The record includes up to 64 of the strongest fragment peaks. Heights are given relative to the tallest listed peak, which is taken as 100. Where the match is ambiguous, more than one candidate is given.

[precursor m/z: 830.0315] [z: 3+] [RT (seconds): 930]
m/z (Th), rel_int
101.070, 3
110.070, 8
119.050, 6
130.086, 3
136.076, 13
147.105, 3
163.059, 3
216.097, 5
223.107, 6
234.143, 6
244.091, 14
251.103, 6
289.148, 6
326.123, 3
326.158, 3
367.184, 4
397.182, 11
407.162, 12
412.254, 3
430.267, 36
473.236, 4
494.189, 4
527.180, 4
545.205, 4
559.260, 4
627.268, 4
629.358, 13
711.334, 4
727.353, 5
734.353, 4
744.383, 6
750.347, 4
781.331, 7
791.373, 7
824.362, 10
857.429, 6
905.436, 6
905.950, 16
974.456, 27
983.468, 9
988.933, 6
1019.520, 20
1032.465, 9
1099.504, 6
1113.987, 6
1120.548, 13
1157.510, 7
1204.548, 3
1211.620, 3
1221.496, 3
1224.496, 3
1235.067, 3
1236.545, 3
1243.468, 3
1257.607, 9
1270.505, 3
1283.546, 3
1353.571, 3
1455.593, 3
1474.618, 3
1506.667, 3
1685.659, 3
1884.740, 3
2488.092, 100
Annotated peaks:
| m/z | ion |
|---|---|
| 101.07 | imm. Q |
| 110.07 | imm. H |
| 130.09 | y(1)-NH3 |
| 136.08 | imm. Y |
| 223.11 | int(SY-CO) |
| 234.14 | y(2) |
| 244.09 | b(3)-H2O |
| 251.10 | int(SY) |
| 407.16 | b(4)-H2O |
| 412.25 | y(4)-H2O |
| 430.27 | y(4) |
| 473.24 | y(9)-NH3^2+ |
| 494.19 | b(5)-H2O |
| 629.36 | y(6) |
| 727.35 | y(7)-NH3 |
| 734.35 | y(14)-NH3^2+ |
| 744.38 | y(7) |
| 791.37 | y(15)-NH3^2+ |
| 824.36 | p-NH3^3+ |
| 905.44 | y(17)^2+ |
| 983.47 | y(19)-H3PO4^2+ |
| 988.93 | y(18)^2+ |
| 1019.52 | y(10) |
| 1032.47 | y(19)^2+ |
| 1113.99 | y(20)^2+ |
| 1120.55 | y(11) |
| 1157.51 | y(21)^2+ |
| 1257.61 | y(12) |
Suggested sequence: SSSYSS[Phospho]PNNLNHTGAFDAQPVSK 95%
Modified residues: phosphorylation on S6
Chemical formula: C102H155N30O41P
Theoretical neutral mass: 2487.0704 Da
Mass error: +0.9 ppm

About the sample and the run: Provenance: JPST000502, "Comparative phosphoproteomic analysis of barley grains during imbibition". Sample details: organism: Hordeum vulgare; strain: Golden Promise; material: embryo; extract: phosphopeptide enrichment (HAMMOC, titania). The protease used was trypsin. Instrument used: TripleTOF 5600.